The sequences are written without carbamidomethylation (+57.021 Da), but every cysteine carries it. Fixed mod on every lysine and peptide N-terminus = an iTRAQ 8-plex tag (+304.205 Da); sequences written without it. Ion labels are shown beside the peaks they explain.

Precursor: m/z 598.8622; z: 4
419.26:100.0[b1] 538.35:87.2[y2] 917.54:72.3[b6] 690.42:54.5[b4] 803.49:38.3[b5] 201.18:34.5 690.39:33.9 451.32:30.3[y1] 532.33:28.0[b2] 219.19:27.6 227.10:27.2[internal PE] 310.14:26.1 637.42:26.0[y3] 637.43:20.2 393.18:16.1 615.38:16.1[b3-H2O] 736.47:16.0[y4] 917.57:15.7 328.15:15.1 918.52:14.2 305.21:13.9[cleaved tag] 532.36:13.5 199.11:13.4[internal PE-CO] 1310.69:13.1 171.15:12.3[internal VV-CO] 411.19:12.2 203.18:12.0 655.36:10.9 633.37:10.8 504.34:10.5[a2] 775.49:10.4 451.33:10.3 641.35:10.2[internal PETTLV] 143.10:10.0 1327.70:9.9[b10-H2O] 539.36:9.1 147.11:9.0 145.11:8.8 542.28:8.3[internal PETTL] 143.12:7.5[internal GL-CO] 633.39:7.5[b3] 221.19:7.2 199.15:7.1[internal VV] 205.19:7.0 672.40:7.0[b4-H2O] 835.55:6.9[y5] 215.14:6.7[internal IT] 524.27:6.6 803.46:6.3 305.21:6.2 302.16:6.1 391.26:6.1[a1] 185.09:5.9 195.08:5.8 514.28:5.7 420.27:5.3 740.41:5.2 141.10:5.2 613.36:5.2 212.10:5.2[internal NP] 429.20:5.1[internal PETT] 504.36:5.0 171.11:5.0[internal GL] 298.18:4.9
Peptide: NITGLNPETTLVVVVSK
P(correct): 99%
Modifications: only the fixed ones; Elemental formula: C93[13C]14H186N26[15N]2O32; Calculated monoisotopic mass: 2391.4198 Da; Precursor mass error: -0.1 ppm; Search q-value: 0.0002; Neutral mass: 2391.420 Da

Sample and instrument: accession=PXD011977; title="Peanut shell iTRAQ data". The sample comes from Arachis hypogaea. Sample details: run type: fraction series; material: shell; extract: high-pH reversed-phase peptide fraction; itraq channels: mixed treatment conditions. Digestion was done with trypsin. Spectra were acquired on TripleTOF 5600.